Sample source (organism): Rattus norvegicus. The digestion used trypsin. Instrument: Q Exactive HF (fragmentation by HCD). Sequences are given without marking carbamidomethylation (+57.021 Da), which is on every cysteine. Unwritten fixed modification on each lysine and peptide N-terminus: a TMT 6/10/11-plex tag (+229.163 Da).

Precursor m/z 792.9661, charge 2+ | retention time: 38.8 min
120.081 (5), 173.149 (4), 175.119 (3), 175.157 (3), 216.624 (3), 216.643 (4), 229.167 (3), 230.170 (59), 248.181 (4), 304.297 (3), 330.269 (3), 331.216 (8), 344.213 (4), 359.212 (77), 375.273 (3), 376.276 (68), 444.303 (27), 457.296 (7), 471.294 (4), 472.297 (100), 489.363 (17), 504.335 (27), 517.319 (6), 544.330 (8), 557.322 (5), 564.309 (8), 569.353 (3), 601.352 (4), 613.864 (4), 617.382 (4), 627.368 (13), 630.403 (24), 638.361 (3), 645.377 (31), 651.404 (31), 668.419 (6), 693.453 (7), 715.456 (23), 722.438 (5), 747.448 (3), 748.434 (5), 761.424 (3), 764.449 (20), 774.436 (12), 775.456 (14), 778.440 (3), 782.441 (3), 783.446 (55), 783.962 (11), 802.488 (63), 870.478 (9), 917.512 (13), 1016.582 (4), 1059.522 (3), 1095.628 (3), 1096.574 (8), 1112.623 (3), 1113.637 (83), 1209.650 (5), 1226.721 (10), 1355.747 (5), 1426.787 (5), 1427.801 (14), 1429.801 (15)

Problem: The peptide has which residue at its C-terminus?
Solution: That is lysine (K).

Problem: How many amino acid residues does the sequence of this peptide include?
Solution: It has 10 residues.

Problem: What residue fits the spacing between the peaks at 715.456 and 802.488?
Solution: Measured gap 87.032 versus residue mass 87.032: a match to serine (S).

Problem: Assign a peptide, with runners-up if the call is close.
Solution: EIPVDSPELK (prob. 0.99)

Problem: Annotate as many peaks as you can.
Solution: y1 = 376.276, y2 = 489.363, y4 = 715.456, y5 = 802.488, y6 = 917.512, y7 = 1016.582, y8 = 1113.637, y8²⁺ = 557.322, y9 = 1226.721, y9²⁺ = 613.864, b1 = 359.212, b2 = 472.297, b3 = 569.353, b4 = 668.419, b5 = 783.446, b6 = 870.478, b8 = 1096.574, b9 = 1209.650, y8-H2O = 1095.628, a1 = 331.216, a2 = 444.303, p-H2O²⁺ = 783.962, whole tag = 230.170

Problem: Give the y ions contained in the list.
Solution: y1, y2, y4, y5, y6, y7, y8 and y9.

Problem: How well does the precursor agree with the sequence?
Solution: Theoretical m/z 792.9661; mass error 0.0 ppm.